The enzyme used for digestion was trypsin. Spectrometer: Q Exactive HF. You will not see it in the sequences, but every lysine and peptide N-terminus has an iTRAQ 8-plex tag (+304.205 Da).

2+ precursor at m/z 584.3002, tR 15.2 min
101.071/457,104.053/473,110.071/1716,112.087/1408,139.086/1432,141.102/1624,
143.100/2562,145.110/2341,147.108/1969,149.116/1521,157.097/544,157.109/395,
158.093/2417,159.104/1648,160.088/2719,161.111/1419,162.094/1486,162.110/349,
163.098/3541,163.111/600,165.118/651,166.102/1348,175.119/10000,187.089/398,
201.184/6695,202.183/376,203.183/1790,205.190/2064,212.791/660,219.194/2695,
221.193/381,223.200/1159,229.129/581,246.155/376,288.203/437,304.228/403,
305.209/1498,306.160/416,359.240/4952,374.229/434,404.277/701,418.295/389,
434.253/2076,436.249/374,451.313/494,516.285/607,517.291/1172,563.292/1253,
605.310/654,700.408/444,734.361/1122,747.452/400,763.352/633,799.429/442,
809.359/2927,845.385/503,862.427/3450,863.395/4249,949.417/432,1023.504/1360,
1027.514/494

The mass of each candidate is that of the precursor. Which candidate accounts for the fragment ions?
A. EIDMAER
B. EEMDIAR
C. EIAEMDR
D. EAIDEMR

Choice B (EEMDIAR).

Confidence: probable, 95%
Peaks accounted for: y1 at 175.119, y2 at 246.155, y3 at 359.240, y5 at 605.310, y6 at 734.361, b1 at 434.253, b2 at 563.292, b4 at 809.359, y1-H2O at 157.109, y1-NH3 at 158.093, y2-NH3 at 229.129, imm M at 104.053, imm R-NH3 at 112.087, intact tag at 305.209